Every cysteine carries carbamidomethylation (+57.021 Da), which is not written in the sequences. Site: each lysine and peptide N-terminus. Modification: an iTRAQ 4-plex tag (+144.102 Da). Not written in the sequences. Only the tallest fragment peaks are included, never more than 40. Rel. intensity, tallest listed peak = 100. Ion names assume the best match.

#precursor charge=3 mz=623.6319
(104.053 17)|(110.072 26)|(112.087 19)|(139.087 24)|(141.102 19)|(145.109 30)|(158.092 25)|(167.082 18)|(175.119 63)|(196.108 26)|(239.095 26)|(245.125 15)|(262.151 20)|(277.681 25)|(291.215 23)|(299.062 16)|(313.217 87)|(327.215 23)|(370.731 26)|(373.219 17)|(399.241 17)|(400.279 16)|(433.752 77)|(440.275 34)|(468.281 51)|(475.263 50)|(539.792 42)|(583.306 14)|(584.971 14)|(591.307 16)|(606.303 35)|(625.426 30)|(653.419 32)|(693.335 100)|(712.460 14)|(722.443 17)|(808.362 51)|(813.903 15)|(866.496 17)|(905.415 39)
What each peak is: 175.119: y1 +R | 262.151: y2 +S | 475.263: y4 +NV | 606.303: y5 +M | 693.335: y6 +S | 808.362: y7 +D | 905.415: y8 +P | 400.279: b2 +VR | 277.681: b4++ +GP | 653.419: b5 +V | 327.215: b5++ | 370.731: b6++ +S | 399.241: b7++ +G | 158.092: y1-NH3 | 245.125: y2-NH3 | 440.275: b3-NH3 | 722.443: b6-H2O | 866.496: b8-H3PO4 | 433.752: b8-H3PO4++ | 539.792: b10-H3PO4++ | 583.306: b11-H3PO4++ | 625.426: a5 | 104.053: imm(M) | 112.087: imm(R-NH3) | 145.109: tag ion
Interpretation: VRGPVSGS(ph)PDSMNVSR
Certainty: confident
PTMs: phosphorylation on S8; Chemical formula: C70[13C]3H126N24[15N]O28PS; Calculated monoisotopic mass: 1867.8733 Da; Error: +0.3 ppm; Cleavages seen: 12 of 15; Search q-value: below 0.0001; Protein match: Inhibitor of nuclear factor kappa-B kinase subunit beta (Ikbkb, O88351); Location: 665-680

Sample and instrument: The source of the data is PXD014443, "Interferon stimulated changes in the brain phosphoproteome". Sampled organism(s): Mus musculus. Recorded for this sample: material: primary astrocytes; extract: singly phosphorylated peptides; fraction: 2. Peptides were produced with trypsin as the protease. The instrument in this experiment was Q Exactive.